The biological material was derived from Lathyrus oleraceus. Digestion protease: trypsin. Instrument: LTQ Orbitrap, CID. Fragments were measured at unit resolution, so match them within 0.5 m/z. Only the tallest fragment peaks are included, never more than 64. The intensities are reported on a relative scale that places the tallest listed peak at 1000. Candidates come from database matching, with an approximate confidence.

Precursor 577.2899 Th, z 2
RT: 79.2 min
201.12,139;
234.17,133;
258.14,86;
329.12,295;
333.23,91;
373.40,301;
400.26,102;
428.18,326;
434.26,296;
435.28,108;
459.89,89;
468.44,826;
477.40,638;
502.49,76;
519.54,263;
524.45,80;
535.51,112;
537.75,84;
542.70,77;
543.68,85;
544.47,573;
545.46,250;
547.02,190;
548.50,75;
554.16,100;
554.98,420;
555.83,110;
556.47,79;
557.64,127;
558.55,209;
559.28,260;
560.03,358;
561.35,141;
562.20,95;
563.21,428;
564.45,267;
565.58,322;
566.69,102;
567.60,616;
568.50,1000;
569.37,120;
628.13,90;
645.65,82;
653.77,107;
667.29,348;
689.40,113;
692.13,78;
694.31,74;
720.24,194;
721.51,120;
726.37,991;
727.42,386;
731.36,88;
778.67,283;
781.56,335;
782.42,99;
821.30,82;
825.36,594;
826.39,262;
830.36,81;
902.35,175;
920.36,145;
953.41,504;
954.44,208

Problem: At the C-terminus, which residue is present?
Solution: Lysine, i.e. K.

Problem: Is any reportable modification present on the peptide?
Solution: No, none.

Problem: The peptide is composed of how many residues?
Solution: Number of residues: 10.

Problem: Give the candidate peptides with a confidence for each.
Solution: AEQVYETVSK
How sure: high

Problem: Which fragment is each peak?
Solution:
* 201.12 = b2
* 234.17 = y2
* 329.12 = b3
* 333.23 = y3
* 400.26 = a4
* 428.18 = b4
* 434.26 = y4
* 435.28 = y4 isotope
* 477.40 = y8++
* 563.21 = y5
* 568.50 = parent-H2O++
* 720.24 = b6
* 726.37 = y6
* 727.42 = y6 isotope
* 821.30 = b7
* 825.36 = y7
* 826.39 = y7 isotope
* 902.35 = b8-H2O
* 920.36 = b8
* 953.41 = y8
* 954.44 = y8 isotope

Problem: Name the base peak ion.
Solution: The peak at m/z 568.50 is assigned to parent-H2O++, which represents the whole peptide after loss of water.